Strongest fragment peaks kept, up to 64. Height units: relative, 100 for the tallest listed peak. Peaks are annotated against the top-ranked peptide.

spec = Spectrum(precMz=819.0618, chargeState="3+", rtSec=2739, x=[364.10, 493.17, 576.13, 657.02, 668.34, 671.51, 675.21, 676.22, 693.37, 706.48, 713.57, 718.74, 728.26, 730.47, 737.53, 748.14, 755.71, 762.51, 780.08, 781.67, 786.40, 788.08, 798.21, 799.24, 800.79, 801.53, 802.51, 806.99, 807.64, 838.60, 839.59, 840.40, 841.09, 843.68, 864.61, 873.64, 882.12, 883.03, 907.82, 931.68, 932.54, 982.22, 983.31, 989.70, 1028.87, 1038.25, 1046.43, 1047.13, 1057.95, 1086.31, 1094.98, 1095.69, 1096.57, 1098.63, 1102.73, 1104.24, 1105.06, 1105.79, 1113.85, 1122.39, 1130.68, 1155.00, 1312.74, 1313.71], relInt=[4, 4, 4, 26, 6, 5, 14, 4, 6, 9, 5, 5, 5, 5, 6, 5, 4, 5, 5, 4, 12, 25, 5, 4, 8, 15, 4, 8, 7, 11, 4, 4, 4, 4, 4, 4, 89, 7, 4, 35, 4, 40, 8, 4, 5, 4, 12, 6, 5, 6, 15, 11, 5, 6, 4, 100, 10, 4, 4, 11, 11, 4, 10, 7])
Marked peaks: 364.10 is b3, 493.17 is b4, 657.02 is y11 2+, 675.21 is y5, 676.22 is y5 isotope, 693.37 is b6, 706.48 is y12 2+, 788.08 is y13 2+, 838.60 is y14 2+, 882.12 is y15 2+, 931.68 is y16 2+, 982.22 is y17 2+, 1046.43 is y18 2+, 1094.98 is y19-H2O 2+, 1102.73 is y9, 1104.24 is y19 2+, 1312.74 is y11, 1313.71 is y11 isotope
Proposed peptides:
1. TFDETVSTYVPLAQ[+0.9840]QVEDFHK (prob. 45%)
2. TFDETVSTYVPLAQQ[+0.9840]VEDFHK (prob. 40%)
3. another sequence or form (prob. 15%)
Source protein: Targeting protein for Xklp2 (TPX2, Q9ULW0) | Location: 316-336 | Neutral mass: 2454.164 Da

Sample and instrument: Organism: Homo sapiens. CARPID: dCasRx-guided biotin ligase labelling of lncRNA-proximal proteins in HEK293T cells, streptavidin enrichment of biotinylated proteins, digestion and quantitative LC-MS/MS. The sample: strain: HEK293T; material: cells; treatment: bait: MALAT1-targeting guide RNA; method: CARPID proximity labelling, LC-MS/MS. The protease here was trypsin. The fragment scans are low resolution (about ±0.5 m/z).